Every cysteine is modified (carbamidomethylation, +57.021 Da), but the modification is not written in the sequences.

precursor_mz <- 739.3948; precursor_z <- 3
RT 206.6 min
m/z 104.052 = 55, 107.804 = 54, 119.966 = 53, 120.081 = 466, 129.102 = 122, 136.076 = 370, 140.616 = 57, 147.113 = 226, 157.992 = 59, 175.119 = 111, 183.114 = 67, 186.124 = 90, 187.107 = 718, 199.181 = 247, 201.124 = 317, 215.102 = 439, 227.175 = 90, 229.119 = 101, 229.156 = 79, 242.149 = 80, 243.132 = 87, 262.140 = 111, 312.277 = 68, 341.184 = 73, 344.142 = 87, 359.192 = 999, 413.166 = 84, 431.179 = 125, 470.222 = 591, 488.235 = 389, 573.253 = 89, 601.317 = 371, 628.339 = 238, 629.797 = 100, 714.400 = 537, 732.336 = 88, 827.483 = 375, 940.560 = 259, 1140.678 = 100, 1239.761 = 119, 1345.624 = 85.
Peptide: DVESVM[Oxidation]NSVVSLLLILEPDK
Posterior probability: 99%
Calculated mass: 2215.1658 Da
Mass error: -1.4 ppm
Explained intensity: 76%
Bonds covered: 13 of 19
Neutral mass: 2215.163 Da
Interpreted peaks: {"147.113": "y1", "262.140": "y2", "359.192": "y3", "488.235": "y4", "601.317": "y5", "714.400": "y6", "827.483": "y7", "940.560": "y8", "1140.678": "y10", "1239.761": "y11", "215.102": "b2", "344.142": "b3", "431.179": "b4", "129.102": "y1-18", "341.184": "y3-18", "470.222": "y4-18", "413.166": "b4-18", "187.107": "a2", "183.114": "SL-18 internal", "199.181": "LL-28 internal", "201.124": "SL internal", "227.175": "LL internal", "229.119": "VE internal", "243.132": "LE internal", "104.052": "imm. M"}

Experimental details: The material is from Homo sapiens. The digesting enzyme was trypsin. Fragmentation was done with HCD.